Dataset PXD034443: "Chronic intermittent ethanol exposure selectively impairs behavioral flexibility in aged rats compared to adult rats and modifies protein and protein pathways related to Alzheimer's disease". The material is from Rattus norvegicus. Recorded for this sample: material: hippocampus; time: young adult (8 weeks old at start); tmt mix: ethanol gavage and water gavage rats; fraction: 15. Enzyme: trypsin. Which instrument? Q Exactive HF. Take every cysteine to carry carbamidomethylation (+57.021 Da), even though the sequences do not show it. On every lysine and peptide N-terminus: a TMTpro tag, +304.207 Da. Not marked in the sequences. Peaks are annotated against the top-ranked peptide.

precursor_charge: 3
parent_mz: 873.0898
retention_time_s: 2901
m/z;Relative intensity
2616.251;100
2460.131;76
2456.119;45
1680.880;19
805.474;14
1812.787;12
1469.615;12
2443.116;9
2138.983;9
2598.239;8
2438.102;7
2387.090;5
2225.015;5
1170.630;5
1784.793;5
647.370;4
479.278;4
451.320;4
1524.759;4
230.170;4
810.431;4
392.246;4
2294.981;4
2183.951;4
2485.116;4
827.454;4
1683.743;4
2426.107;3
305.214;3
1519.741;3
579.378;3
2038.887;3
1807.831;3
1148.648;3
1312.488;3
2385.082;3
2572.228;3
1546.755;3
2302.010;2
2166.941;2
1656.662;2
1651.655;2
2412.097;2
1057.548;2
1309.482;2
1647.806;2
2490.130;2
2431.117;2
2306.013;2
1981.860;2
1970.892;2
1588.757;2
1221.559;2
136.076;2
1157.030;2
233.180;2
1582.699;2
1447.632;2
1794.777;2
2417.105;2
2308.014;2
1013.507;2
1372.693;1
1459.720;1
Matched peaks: 451.320 [y1+ +K]; 579.378 [y2+ +Q]; 805.474 [y4+ +PE]; 1148.648 [y7+ +ITE]; 1372.693 [y9+ +SD[Cation:Na]]; 1459.720 [y10+ +S]; 1546.755 [y11+ +S]; 1647.806 [y12+ +T]; 1807.831 [y13+ +C]; 1970.892 [y14+ +Y]; 2138.983 [y16+ +PA]; 392.246 [b1+ +S]; 479.278 [b2+ +S]; 647.370 [b4+ +PA]; 810.431 [b5+ +Y]; 1469.615 [b11+]; 1582.699 [b12+ +I]; 1683.743 [b13+ +T]; 1812.787 [b14+ +E]; 2038.887 [b16+ +PE]; 2166.941 [b17+ +Q]; 1794.777 [b14-H2O+]; 1784.793 [a14+]; 136.076 [imm. Y]; 305.214 [whole tag]
ID: SSPAYCTSSSDITEPEQK and a sodium ion in place of a proton (+21.982 Da), position not fixed by the fragments
Chance of being right: 90%
Other candidates: nothing close
From protein: Ras/Rap GTPase-activating protein SynGAP (Syngap1, Q9QUH6)
Location: 816-833
Organism: Rattus norvegicus
Measured neutral mass: 2616.248 Da